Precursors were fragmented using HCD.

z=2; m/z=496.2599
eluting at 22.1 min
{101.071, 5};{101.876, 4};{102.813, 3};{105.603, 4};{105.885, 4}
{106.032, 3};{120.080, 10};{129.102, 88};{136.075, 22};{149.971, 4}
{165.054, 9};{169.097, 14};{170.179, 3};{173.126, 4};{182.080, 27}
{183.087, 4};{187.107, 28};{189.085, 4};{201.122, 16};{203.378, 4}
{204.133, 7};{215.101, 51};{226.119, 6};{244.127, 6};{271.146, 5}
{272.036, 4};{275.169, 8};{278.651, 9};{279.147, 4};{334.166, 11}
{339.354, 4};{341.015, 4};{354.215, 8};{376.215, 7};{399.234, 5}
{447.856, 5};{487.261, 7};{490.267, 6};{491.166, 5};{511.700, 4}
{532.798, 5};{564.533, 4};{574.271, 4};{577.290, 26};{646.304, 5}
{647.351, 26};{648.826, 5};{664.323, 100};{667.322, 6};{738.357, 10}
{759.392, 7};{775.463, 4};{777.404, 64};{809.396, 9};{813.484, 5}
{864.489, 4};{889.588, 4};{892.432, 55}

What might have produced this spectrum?
VDISSNTAGK
Probability: 90%

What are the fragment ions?
664.323  y7
129.102  y1-H2O
777.404  y8
892.432  y9
215.101  b2
187.107  a2
577.290  y6
201.122  int(IS)
275.169  y3
204.133  y2
376.215  y4
759.392  y8-H2O
173.126  int(IS-CO)

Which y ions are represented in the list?
y2, y3, y4, y6, y7, y8 and y9.

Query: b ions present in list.
b2.

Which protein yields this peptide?
Neutral alpha-glucosidase AB (GANAB, Q14697), residues 323 to 332.